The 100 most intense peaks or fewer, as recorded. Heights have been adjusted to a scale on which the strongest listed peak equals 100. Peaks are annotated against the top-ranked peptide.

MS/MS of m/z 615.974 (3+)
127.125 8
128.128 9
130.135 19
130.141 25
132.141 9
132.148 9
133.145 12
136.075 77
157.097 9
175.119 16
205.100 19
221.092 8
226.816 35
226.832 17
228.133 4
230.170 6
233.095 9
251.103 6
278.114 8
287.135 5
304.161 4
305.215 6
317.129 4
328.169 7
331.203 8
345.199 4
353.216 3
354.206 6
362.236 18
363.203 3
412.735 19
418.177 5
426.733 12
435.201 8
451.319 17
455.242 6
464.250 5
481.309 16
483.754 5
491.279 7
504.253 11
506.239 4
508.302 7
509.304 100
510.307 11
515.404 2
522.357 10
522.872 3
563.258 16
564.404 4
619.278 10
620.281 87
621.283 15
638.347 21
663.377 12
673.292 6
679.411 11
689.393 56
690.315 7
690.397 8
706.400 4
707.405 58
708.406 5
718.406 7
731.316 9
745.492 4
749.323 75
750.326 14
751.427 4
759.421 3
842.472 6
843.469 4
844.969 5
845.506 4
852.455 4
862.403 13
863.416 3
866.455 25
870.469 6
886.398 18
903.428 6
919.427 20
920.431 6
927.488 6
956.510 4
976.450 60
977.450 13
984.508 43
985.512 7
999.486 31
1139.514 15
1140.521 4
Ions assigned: tag reporter 127.125, tag reporter 128.128, tag reporter 130.135, tag reporter 130.141, tag reporter 132.141, tag reporter 132.148, tag reporter 133.145, Y immonium 136.075, y1 175.119, int. YG 221.092, int. GGL 228.133, int. YGG 278.114, y2-NH3 287.135, y2 304.161, tag ion 305.215, int. GGAM 317.129, b1 362.236, y3-NH3 418.177, y3 435.201, a2 481.309, y4 506.239, b2 509.304, b2 13C 510.307, y5 563.258, y6 620.281, y6 13C 621.283, a4 679.411, b4-H2O 689.393, b4-H2O 13C 690.397, b4 707.405, b4 13C 708.406, y7-H2O 731.316, y7 749.323, y7 13C 750.326, a5 842.472, a5 13C 843.469, b5-H2O 852.455, y8 862.403, b5 870.469, y9 919.427, y9 13C 920.431, b6 927.488, a7 956.510, y10 976.450, y10 13C 977.450, b7 984.508, b7 13C 985.512, y11 1139.514, y11 13C 1140.521
Peptide: [+304.2071]-GFPTYGGLEGGAMER
Estimated confidence: 0.99
Also possible: -
Mods: a TMTpro tag on the N-terminus
Formula: C75[13C]7H125N19[15N]2O25S
Calculated mass: 1844.9052 Da
Explained intensity: 70%
Backbone bonds with an ion: 13 of 14

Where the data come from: The peptides result from digestion with trypsin. The spectra were recorded on Orbitrap Fusion Lumos.